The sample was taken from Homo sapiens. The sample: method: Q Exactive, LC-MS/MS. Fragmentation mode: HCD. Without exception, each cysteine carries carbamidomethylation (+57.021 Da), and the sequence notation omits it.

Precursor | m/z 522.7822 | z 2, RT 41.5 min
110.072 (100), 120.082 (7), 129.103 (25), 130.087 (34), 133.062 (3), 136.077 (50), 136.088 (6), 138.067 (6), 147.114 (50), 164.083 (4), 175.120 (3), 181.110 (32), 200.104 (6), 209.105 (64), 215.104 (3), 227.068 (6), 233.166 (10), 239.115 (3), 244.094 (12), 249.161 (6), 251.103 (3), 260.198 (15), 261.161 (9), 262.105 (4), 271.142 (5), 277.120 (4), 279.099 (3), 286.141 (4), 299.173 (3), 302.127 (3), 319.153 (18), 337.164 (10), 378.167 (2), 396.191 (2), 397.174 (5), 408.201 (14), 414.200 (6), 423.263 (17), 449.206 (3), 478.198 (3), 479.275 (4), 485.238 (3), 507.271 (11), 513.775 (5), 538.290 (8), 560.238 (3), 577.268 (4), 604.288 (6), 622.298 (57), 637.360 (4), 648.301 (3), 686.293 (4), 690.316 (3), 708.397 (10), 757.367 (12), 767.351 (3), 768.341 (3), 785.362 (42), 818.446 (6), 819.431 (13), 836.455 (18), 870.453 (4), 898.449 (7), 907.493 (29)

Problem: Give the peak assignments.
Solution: H immonium 110.072 | y1-H2O+ 129.103 | y1-NH3+ 130.087 | Y immonium 136.077 | y1+ 147.114 | a2+ 181.110 | int AQ 200.104 | b2+ 209.105 | int VD 215.104 | int DY-CO 251.103 | y2+ 260.198 | int AQA 271.142 | int DY 279.099 | int AVD 286.141 | int QAV 299.173 | b3-H2O+ 319.153 | b3+ 337.164 | int VDY 378.167 | b4+ 408.201 | int QAVD 414.200 | y3+ 423.263 | int AVDY 449.206 | a5+ 479.275 | b5+ 507.271 | prec-H2O++ 513.775 | y4+ 538.290 | b6-H2O+ 604.288 | b6+ 622.298 | y5+ 637.360 | y6+ 708.397 | a7+ 757.367 | b7-H2O+ 767.351 | b7-NH3+ 768.341 | b7+ 785.362 | y7-H2O+ 818.446 | y7-NH3+ 819.431 | y7+ 836.455 | a8+ 870.453 | b8+ 898.449 | y8+ 907.493

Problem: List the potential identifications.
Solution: HAQAVDYIK (confidence 99%)